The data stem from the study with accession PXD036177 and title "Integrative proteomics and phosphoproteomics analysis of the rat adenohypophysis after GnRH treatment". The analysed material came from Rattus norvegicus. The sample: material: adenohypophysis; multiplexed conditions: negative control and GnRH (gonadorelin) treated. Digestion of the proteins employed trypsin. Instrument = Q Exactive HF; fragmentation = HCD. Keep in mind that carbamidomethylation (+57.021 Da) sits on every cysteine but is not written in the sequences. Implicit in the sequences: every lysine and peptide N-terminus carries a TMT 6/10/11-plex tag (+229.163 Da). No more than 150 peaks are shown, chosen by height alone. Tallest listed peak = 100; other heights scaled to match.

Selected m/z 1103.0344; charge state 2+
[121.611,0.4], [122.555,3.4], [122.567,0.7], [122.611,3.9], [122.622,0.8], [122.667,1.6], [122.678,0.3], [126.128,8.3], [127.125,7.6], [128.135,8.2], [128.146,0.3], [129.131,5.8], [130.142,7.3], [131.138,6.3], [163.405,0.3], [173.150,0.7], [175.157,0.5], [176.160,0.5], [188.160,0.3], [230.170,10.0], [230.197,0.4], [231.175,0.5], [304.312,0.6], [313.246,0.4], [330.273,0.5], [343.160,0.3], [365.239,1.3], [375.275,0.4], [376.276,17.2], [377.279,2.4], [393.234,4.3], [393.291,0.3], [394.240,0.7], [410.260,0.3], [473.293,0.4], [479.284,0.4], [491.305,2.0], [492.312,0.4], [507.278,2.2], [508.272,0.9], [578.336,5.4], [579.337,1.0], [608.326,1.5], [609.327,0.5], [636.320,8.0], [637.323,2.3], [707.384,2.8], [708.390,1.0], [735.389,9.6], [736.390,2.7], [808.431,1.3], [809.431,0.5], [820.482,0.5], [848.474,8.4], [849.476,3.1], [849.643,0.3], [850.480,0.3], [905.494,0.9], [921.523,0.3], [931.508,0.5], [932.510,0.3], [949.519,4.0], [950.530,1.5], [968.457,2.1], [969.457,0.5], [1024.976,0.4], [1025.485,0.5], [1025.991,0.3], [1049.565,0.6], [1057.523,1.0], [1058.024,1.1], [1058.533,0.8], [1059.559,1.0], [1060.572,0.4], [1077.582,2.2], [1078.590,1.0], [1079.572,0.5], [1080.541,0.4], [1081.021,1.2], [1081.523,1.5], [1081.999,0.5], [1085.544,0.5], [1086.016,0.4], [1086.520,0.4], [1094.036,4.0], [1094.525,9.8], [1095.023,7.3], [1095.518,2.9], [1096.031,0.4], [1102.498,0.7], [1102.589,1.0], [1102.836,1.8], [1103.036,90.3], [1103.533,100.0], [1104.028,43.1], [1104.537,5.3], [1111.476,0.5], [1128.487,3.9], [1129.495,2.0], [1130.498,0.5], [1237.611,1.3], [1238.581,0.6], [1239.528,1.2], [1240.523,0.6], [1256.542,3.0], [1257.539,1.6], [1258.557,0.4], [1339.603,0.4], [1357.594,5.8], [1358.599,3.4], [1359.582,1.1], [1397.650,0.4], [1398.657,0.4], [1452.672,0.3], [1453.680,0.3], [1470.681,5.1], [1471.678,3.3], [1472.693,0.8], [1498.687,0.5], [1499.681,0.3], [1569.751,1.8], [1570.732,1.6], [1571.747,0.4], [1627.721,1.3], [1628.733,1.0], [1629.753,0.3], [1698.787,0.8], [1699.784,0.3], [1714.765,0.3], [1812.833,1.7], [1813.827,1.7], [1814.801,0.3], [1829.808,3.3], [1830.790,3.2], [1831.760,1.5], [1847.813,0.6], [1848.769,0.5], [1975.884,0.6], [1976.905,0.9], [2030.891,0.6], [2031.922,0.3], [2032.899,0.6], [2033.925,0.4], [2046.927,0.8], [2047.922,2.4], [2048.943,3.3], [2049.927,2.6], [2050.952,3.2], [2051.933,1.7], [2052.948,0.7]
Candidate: YNEVLTQCCTESDK, probability 0.99
Error: +2.1 ppm | Intensity explained: 88% | Backbone bonds with an ion: 13 of 13 | From protein: Albumin (Alb, P02770) | Position in protein: 185-198 | Taxon: Rattus norvegicus | Neutral mass: 2204.054 Da | Order not fixed by the main ion series: none
Peak labels:
  126.128 tag reporter
  127.125 tag reporter
  128.135 tag reporter
  129.131 tag reporter
  130.142 tag reporter
  131.138 tag reporter
  230.170 tag ion
  231.175 tag ion isotope
  343.160 internal NEV
  365.239 a1
  376.276 y1
  377.279 y1 isotope
  393.234 b1
  394.240 b1 isotope
  473.293 y2-H2O
  479.284 a2
  491.305 y2
  492.312 y2 isotope
  507.278 b2
  578.336 y3
  579.337 y3 isotope
  608.326 a3
  609.327 a3 isotope
  636.320 b3
  637.323 b3 isotope
  707.384 y4
  708.390 y4 isotope
  735.389 b4
  736.390 b4 isotope
  808.431 y5
  809.431 y5 isotope
  820.482 a5
  848.474 b5
  849.476 b5 isotope
  850.480 b5 2nd isotope
  921.523 a6
  931.508 b6-H2O
  932.510 b6-H2O isotope
  949.519 b6
  950.530 b6 isotope
  968.457 y6
  969.457 y6 isotope
  1059.559 b7-H2O
  1077.582 b7
  1078.590 b7 isotope
  1094.036 precursor-H2O++
  1094.525 precursor-NH3++
  1095.023 precursor-NH3++ isotope
  1095.518 precursor-NH3++ 2nd isotope
  1103.036 precursor++
  1103.533 precursor++ isotope
  1104.028 precursor++ 2nd isotope
  1104.537 precursor++ 3rd isotope
  1128.487 y7
  1129.495 y7 isotope
  1130.498 y7 2nd isotope
  1237.611 b8
  1239.528 y8-NH3
  1240.523 y8-NH3 isotope
  1256.542 y8
  1257.539 y8 isotope
  1357.594 y9
  1358.599 y9 isotope
  1397.650 b9
  1398.657 b9 isotope
  1452.672 y10-H2O
  1453.680 y10-H2O isotope
  1470.681 y10
  1471.678 y10 isotope
  1472.693 y10 2nd isotope
  1498.687 b10
  1499.681 b10 isotope
  1569.751 y11
  1627.721 b11
  1628.733 b11 isotope
  1698.787 y12
  1699.784 y12 isotope
  1714.765 b12
  1812.833 y13
  1813.827 y13 isotope
  1829.808 b13